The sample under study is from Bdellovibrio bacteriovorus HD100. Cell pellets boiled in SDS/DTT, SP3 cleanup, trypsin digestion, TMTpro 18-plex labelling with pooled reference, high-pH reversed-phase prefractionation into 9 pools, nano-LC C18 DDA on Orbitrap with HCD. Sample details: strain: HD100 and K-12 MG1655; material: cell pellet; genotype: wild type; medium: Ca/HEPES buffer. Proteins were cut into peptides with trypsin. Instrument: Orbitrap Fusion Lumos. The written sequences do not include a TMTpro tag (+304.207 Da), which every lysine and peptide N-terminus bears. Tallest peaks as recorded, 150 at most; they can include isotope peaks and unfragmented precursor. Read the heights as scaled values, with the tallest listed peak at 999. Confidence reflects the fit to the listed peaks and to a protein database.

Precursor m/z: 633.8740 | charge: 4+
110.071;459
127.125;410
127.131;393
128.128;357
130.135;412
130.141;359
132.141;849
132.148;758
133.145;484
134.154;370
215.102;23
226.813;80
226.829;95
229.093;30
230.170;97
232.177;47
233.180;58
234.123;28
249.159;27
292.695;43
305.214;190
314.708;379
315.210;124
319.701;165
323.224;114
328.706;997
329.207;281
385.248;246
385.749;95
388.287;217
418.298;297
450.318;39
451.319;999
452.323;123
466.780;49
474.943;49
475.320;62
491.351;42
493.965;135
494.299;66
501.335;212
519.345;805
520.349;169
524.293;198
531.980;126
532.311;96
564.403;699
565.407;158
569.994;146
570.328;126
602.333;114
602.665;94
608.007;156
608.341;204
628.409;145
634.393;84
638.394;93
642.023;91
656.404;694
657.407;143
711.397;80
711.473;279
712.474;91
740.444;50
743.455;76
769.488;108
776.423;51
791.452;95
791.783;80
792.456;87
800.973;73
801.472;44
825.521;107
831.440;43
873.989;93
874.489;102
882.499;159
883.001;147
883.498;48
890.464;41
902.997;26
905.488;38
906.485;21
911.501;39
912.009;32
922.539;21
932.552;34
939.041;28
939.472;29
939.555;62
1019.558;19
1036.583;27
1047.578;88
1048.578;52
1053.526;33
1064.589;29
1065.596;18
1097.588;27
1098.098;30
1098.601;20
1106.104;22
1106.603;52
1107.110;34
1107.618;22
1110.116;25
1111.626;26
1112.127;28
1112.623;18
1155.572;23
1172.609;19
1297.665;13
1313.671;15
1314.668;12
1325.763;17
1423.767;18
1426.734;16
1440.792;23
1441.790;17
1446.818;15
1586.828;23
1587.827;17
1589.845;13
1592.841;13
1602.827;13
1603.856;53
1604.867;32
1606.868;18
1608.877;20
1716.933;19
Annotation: y1 451.319, b3++ 328.706, reporter 132.141, b2 519.345, reporter 132.148, y2 564.403, b3 656.404, reporter 133.145, Imm-H 110.071, reporter 130.135, reporter 127.125, reporter 127.131, reporter 134.154, reporter 130.141, reporter 128.128, b1 418.298, b3++ M+1 329.207, y3 711.473, b4++ 385.248, b2-H2O 501.335, b10+++ M+1 608.341, b6++ 524.293, intact tag 305.214, b2 M+1 520.349, b3-H2O++ 319.701, y9++ 882.499, y2 M+1 565.407, b10+++ 608.007, y9++ M+1 883.001, b9+++ 569.994, a3 628.409, b3 M+1 657.407, b7+++ 493.965, b8+++ 531.980, b9+++ M+1 570.328, y1 M+1 452.323, b4 769.488, y4 825.521, y9-NH3++ M+1 874.489, b8+++ M+1 532.311, b4++ M+1 385.749, b3-H2O 638.394, y9-NH3++ 873.989, y3 M+1 712.474, b6 1047.578, int YDK 711.397, y7++ 743.455, y8++ 800.973, b7+++ M+1 494.299, y5 939.555, b6 M+1 1048.578, int DKNN 776.423, b7++ 740.444, b5++ 466.780, y9++ M+2 883.498, y8++ M+1 801.472, a2 491.351, b10++ 911.501, b5 932.552, b10++ M+1 912.009, int NN 229.093, y10++ 939.041, y6-NH3 1036.583, b10-NH3++ 902.997, y5-NH3 922.539
Possible peptides: {"LTHIYDKNNNFLK": "99%"}
Modified residues: only the fixed ones; Chemical formula: C98[13C]21H189N23[15N]6O30; Calculated mass: 2531.4682 Da; Explained intensity: 82%; Bonds covered: 12 of 12; From protein: Similar to cell wall-associated protein wapA (Bd0109, Q6MRH5); Residues: 194-206; Residues the ladder does not order: none